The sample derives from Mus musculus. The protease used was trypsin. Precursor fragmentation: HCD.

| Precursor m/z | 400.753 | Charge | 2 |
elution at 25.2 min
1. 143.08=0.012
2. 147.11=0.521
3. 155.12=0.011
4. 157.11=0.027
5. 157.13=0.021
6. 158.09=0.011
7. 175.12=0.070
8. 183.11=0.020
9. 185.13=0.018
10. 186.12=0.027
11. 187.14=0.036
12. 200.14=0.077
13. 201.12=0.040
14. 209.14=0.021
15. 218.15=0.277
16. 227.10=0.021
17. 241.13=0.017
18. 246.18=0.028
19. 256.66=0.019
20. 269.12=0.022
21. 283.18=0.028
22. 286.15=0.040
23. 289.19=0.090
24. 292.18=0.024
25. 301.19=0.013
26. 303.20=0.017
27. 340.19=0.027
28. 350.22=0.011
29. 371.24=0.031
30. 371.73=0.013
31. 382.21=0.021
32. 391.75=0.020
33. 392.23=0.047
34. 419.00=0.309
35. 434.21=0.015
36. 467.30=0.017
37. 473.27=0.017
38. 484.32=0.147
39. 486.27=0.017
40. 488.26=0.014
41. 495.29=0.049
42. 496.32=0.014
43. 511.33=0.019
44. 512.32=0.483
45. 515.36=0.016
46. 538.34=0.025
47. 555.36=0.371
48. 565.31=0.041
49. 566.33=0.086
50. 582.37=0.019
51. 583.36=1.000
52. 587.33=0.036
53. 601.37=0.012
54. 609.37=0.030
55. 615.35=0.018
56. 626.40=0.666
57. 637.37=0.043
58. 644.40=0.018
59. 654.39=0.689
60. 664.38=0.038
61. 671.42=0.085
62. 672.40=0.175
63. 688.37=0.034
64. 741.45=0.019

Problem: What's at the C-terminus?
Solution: K = lysine.

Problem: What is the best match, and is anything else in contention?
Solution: RELLAAK - very strong, 98%

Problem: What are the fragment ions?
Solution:
147.11  y1
218.15  y2
289.19  y3
515.36  y5
644.40  y6
286.15  b2
512.32  b4
256.66  b4 2+
583.36  b5
292.18  b5 2+
654.39  b6
200.14  y2-H2O
201.12  y2-NH3
269.12  b2-NH3
382.21  b3-NH3
495.29  b4-NH3
566.33  b5-NH3
283.18  b5-H2O 2+
637.37  b6-NH3
371.24  a3
484.32  a4
555.36  a5
626.40  a6
391.75  parent-H2O 2+
143.08  int. AA
157.13  int. LA-CO
185.13  int. LA

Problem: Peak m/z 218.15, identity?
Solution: At m/z 218.15: y2, corresponding to the last 2 residues (AK), charge 1+.

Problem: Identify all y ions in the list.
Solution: y1, y2, y3, y5 and y6.